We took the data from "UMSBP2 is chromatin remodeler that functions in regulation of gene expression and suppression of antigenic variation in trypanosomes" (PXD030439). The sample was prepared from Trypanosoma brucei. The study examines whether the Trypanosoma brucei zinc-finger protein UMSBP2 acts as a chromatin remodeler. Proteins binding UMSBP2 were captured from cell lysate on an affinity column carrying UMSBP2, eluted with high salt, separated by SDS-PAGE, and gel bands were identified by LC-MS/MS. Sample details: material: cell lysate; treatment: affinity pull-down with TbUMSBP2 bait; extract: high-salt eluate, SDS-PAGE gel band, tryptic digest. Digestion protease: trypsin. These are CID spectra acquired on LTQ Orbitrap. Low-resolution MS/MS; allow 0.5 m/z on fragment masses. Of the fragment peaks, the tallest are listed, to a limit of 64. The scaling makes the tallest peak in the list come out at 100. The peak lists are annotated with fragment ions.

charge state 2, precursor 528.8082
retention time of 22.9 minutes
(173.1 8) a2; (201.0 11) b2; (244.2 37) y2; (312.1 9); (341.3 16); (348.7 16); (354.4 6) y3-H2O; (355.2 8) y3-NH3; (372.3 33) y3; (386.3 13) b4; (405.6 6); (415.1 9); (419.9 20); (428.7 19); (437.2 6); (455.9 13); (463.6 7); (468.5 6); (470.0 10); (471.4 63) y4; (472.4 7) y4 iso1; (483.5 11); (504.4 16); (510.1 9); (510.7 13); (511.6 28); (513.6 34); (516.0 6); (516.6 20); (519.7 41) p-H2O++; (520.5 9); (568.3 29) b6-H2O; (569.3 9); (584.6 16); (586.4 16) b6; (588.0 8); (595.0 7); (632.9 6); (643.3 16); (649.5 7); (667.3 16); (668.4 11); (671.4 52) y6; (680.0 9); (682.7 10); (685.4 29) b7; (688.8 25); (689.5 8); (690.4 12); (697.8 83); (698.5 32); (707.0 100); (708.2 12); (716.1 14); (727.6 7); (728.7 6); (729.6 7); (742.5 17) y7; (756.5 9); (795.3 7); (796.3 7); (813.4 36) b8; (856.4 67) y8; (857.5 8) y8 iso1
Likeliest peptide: SLNASIVQPK - confident, 99%
Elemental formula: C46H81N13O15; Monoisotopic mass: 1055.5975 Da; Bonds covered: 6 of 9; Protein match: carboxypeptidase Taq (Tb11.02.0100, Q386R0); Organism: Trypanosoma brucei; Order not shown by the fragments: S1-L2, S5-I6, P9-K10